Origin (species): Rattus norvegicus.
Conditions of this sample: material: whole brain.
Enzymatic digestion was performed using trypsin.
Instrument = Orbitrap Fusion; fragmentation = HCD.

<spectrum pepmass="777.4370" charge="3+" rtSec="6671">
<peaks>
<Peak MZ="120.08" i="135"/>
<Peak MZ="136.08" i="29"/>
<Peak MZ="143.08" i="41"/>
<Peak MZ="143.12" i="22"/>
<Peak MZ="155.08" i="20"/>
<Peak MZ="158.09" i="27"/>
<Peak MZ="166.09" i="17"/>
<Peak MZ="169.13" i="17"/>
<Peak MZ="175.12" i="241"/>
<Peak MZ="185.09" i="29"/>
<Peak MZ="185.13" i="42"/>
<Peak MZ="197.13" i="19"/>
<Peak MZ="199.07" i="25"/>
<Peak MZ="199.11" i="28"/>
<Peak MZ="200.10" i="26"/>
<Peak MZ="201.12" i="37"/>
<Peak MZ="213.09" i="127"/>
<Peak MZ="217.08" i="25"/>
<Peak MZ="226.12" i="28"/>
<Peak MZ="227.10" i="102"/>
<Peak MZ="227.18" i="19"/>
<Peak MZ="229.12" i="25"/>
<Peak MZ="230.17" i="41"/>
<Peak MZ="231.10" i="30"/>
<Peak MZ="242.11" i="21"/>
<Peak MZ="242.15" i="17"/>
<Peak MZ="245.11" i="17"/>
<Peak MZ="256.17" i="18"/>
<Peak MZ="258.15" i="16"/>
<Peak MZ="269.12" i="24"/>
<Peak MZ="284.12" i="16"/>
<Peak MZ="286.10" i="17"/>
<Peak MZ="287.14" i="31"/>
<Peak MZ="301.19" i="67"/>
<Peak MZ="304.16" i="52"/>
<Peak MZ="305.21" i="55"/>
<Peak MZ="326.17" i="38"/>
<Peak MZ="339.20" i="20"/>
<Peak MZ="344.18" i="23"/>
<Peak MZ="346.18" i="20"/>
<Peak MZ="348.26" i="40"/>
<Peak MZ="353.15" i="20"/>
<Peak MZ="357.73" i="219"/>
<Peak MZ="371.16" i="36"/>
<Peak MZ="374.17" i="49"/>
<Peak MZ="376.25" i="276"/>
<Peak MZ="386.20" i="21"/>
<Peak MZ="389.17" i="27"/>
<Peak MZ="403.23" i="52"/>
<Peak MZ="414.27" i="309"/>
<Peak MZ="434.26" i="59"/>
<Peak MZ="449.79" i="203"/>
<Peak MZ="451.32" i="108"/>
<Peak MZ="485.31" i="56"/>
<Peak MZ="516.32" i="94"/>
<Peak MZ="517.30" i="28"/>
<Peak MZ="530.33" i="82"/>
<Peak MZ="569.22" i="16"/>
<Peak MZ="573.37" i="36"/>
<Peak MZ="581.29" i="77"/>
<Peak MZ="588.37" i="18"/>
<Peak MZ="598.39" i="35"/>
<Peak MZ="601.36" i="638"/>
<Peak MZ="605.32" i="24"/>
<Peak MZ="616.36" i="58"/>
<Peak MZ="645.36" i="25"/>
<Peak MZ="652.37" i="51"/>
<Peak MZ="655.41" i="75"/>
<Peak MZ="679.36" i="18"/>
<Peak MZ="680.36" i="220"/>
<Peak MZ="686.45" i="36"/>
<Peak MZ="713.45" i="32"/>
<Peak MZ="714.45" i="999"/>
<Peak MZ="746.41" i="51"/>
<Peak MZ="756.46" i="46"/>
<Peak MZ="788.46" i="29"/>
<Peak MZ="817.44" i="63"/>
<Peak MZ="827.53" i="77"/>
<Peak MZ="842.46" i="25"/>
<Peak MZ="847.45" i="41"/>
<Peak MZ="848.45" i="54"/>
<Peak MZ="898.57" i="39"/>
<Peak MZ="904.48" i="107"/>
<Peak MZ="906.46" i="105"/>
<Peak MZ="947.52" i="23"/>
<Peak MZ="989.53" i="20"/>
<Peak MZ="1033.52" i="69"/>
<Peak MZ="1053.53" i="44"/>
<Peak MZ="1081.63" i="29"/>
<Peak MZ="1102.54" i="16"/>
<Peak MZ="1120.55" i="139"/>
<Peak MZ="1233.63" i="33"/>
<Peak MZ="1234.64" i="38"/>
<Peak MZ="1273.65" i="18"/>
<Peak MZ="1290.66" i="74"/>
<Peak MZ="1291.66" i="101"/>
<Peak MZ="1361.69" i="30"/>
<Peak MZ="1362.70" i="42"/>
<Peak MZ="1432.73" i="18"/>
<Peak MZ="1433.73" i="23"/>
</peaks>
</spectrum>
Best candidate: (tmtpro)-APGALLAAAGLSESATEIVER (99%)
Mods: a TMTpro tag on the N-terminus
Calculated mass: 2329.2814 Da
Mass error: +3.3 ppm
Intensity explained: 60%
Bonds covered: 19 of 20
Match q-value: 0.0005
Species: Rattus norvegicus
Precursor neutral mass: 2329.289 Da
Ions assigned: [(143.08, "internal-AA"), (155.08, "internal-PG"), (158.09, "y1-NH3"), (175.12, "y1"), (185.13, "internal-AL"), (199.07, "internal-SE-H2O"), (200.10, "internal-AAG"), (201.12, "internal-LS"), (213.09, "internal-TE-H2O"), (217.08, "internal-SE"), (226.12, "internal-PGA"), (227.18, "internal-LL"), (229.12, "internal-VE"), (231.10, "internal-TE"), (242.15, "internal-GAL"), (256.17, "internal-LAA"), (258.15, "internal-GLS"), (287.14, "y2-NH3"), (304.16, "y2"), (305.21, "intact tag"), (326.17, "internal-TEI-H2O"), (339.20, "internal-PGAL"), (344.18, "internal-TEI"), (348.26, "a1"), (376.25, "b1"), (386.20, "y3-NH3"), (389.17, "internal-ESAT"), (403.23, "y3"), (516.32, "y4"), (530.33, "b3"), (573.37, "a4"), (601.36, "b4"), (645.36, "y5"), (686.45, "a5"), (714.45, "b5"), (746.41, "y6"), (817.44, "y7"), (827.53, "b6"), (898.57, "b7"), (904.48, "y8"), (1033.52, "y9"), (1102.54, "y10-H2O"), (1120.55, "y10"), (1233.63, "y11"), (1234.64, "y11 13C"), (1290.66, "y12"), (1291.66, "y12 13C"), (1361.69, "y13"), (1362.70, "y13 13C"), (1432.73, "y14"), (1433.73, "y14 13C")]